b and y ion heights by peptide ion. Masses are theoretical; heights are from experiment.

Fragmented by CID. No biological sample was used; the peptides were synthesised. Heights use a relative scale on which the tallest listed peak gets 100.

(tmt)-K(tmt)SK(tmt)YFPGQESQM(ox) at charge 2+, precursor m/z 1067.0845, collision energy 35
(587.43 14%) b1
(638.24 1%) y5
(674.46 3%) b2
(695.27 1%) y6
(719.95 3%) b6^2
(730.36 2%) y10^2
(748.47 10%) b7^2
(773.87 11%) y11^2
(792.32 30%) y7
(812.49 24%) b8^2
(877.02 100%) b9^2
(920.53 29%) b10^2
(939.39 14%) y8
(984.56 76%) b11^2
(1031.72 15%) b3
(1102.45 1%) y9
(1194.78 34%) b4
(1341.85 92%) b5
(1438.90 1%) b6
(1459.71 2%) y10
(1495.92 3%) b7
(1546.74 6%) y11
(1623.98 4%) b8
(1753.03 2%) b9
(1840.06 4%) b10

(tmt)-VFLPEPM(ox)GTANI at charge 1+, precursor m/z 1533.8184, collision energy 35
(475.25 1%) y5
(476.31 18%) b2
(589.39 47%) b3
(686.44 3%) b4
(719.34 52%) y7
(815.49 100%) b5
(912.54 3%) b6
(945.43 76%) y9
(1058.52 22%) y10
(1059.57 11%) b7
(1116.60 6%) b8
(1205.59 16%) y11
(1217.64 17%) b9
(1288.68 21%) b10
(1402.72 46%) b11

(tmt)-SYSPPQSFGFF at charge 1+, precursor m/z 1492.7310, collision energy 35
(480.27 4%) b2
(567.30 13%) b3
(664.35 2%) b4
(761.40 5%) b5
(829.39 5%) y7
(889.46 16%) b6
(926.44 100%) y8
(976.49 19%) b7
(1013.47 10%) y9
(1123.56 26%) b8
(1176.54 2%) y10
(1180.58 18%) b9
(1327.65 51%) b10

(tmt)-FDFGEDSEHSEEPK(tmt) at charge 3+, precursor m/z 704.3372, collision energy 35
(301.69 1%) y3^2
(376.28 13%) y1
(377.24 3%) b1
(473.33 100%) y2
(478.26 16%) y6^2
(492.27 19%) b2
(542.78 3%) y7^2
(586.29 22%) y8^2
(602.37 20%) y3
(639.33 6%) b3
(643.81 7%) y9^2
(647.28 51%) b9^2
(690.80 22%) b10^2
(696.36 2%) b4
(731.41 25%) y4
(736.84 2%) y11^2
(755.32 30%) b11^2
(810.37 25%) y12^2
(818.45 45%) y5
(819.84 66%) b12^2
(825.40 8%) b5
(868.37 5%) b13^2
(940.42 24%) b6
(955.50 4%) y6
(1027.46 4%) b7
(1156.50 32%) b8
(1293.56 1%) b9